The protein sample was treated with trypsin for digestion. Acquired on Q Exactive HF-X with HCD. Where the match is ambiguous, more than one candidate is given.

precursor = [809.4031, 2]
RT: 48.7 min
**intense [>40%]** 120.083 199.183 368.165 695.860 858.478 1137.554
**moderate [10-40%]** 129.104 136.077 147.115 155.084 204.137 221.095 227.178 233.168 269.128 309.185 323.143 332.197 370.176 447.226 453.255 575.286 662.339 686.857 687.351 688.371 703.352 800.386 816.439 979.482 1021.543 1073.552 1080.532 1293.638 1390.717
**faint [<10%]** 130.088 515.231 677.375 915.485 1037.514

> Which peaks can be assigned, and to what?
147.115: y1
677.375: y6
979.482: y9
1080.532: y10
1137.554: y11
221.095: b2
368.165: b3
129.104: y1-H2O
130.088: y1-NH3
915.485: y9-CH4SO
1073.552: y11-CH4SO
120.083: F immonium
136.077: Y immonium

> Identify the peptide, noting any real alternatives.
YGFIGTGNMAQAM[+15.9949]IK (high); YGFIGTGNM[+15.9949]AQAMIK (very low)
The peaks do not settle the modification site.